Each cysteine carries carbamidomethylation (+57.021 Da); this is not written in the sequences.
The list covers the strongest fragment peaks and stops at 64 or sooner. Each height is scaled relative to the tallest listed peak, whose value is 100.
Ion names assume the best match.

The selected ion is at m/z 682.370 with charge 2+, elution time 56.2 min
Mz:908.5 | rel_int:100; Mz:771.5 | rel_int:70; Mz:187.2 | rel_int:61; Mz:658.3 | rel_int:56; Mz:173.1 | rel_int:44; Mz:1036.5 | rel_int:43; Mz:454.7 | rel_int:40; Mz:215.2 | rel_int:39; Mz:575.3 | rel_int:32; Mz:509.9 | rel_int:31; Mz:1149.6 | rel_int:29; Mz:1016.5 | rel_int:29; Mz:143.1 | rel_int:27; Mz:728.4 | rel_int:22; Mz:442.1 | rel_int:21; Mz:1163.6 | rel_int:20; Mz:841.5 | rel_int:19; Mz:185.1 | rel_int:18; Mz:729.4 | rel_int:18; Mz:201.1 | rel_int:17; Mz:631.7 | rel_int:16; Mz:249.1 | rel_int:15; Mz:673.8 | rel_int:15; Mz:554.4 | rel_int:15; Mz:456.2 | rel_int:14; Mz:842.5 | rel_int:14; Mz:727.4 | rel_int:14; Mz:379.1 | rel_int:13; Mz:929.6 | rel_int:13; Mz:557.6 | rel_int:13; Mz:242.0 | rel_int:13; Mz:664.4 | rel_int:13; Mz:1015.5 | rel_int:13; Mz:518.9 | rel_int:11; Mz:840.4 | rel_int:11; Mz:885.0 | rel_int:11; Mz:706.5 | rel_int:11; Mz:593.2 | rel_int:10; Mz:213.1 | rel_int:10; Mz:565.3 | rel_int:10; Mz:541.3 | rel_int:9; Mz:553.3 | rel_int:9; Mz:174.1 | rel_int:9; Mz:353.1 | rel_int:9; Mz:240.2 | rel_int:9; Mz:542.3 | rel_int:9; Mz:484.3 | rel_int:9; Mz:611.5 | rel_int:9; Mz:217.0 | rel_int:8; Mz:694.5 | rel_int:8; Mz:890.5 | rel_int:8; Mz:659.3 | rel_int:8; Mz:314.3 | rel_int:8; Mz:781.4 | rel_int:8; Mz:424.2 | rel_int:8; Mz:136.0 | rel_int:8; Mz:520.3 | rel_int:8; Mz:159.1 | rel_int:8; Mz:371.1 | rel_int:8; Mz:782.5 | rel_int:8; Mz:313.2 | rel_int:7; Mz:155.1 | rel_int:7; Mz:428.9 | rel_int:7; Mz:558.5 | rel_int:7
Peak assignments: 185.1 = y1 +R[Label:13C(6)15N(4)], 371.1 = y2 +W, 442.1 = y3 +A, 658.3 = y5 +SE, 771.5 = y6 +L, 908.5 = y7 +H, 454.7 = y7^2+, 1036.5 = y8 +Q, 518.9 = y8^2+, 1149.6 = y9 +L, 215.2 = b2 +TI, 456.2 = b4 +LQ, 593.2 = b5 +H, 706.5 = b6 +L, 353.1 = y2-H2O, 424.2 = y3-H2O, 553.3 = y4-H2O, 890.5 = y7-H2O, 509.9 = y8-H2O^2+, 187.2 = a2, 565.3 = a5, 575.3 = y9^2+ or b5-H2O, 159.1 = imm W, 659.3 = y5 M+1
ID: TILQHLSEAWR[Label:13C(6)15N(4)] - 99%
Monoisotopic mass: 1362.7284 Da
Backbone bonds with an ion: 8 of 10
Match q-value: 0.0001
From protein: Pre-mRNA-processing-splicing factor 8 (PRPF8, Q6P2Q9)
Position in protein: 708-718
Organism: Homo sapiens
Precursor neutral mass: 1362.725 Da
Residues the ladder does not order: T1-I2, S7-E8

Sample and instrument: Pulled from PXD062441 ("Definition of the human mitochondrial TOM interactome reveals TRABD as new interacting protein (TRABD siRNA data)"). organism=Homo sapiens. Conditions of this sample: strain: HEK293 Flp-In T-REx; material: whole cell lysate; medium: SILAC DMEM high glucose with 10% dialyzed FBS; time: 72 h after siRNA transfection; silac mix: TRABD siRNA versus non-targeting siRNA. Peptides were generated by digestion with trypsin. Instrument: Orbitrap Ascend (fragmentation by HCD). Fragments were measured at unit resolution, so match them within 0.5 m/z.